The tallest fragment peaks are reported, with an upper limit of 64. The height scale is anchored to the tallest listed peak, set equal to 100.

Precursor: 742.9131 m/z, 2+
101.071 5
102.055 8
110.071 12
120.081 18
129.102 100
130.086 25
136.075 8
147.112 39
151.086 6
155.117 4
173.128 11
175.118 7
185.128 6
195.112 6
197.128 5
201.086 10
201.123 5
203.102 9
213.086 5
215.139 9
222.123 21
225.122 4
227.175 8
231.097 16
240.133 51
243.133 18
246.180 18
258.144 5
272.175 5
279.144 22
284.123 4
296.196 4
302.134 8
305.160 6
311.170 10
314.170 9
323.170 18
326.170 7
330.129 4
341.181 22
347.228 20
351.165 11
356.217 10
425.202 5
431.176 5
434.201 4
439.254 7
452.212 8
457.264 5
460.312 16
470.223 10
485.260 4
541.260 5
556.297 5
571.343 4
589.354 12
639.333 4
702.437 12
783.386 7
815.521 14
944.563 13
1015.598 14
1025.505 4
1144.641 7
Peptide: [Gln->pyro-Glu]-QKTEAELLELTVK - 99%
Modified residues: cyclisation to pyroglutamate on the N-terminus
Elemental formula: C66H113N15O23
Precursor error: -1.2 ppm
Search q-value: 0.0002
Precursor neutral mass: 1483.812 Da
Assigned peaks:
101.071 5 imm(Q)
102.055 8 imm(E)
110.071 12 ?
120.081 18 ?
129.102 100 y1-18
130.086 25 y1-17
136.075 8 ?
147.112 39 y1
151.086 6 ?
155.117 4 ?
173.128 11 int. TV-28
175.118 7 ?
185.128 6 ?
195.112 6 ?
197.128 5 int. LT-18
201.086 10 int. EA
201.123 5 int. TV
203.102 9 int. TE-28
213.086 5 int. TE-18
215.139 9 int. LT
222.123 21 b2-18
225.122 4 int. EL-18
227.175 8 int. LL
231.097 16 int. TE
240.133 51 b2
243.133 18 int. EL
246.180 18 y2
258.144 5 ?
272.175 5 ?
279.144 22 ?
284.123 4 int. TEA-18
296.196 4 ?
302.134 8 int. TEA
305.160 6 ?
311.170 10 ?
314.170 9 int. AEL
323.170 18 b3-18
326.170 7 ?
330.129 4 int. EAE
341.181 22 b3
347.228 20 y3
351.165 11 ?
356.217 10 int. ELL
425.202 5 ?
431.176 5 int. TEAE
434.201 4 ?
439.254 7 ?
452.212 8 b4-18
457.264 5 int. LELT
460.312 16 y4
470.223 10 b4
485.260 4 int. ELLE
541.260 5 b5
556.297 5 ?
571.343 4 y5-18
589.354 12 y5
639.333 4 ?
702.437 12 y6
783.386 7 b7
815.521 14 y7
944.563 13 y8
1015.598 14 y9
1025.505 4 b9
1144.641 7 y10

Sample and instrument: This sample is of Rattus norvegicus origin. Experimental condition: method: nanoLC-MS/MS, data-dependent acquisition, label-free. Cleaved with trypsin.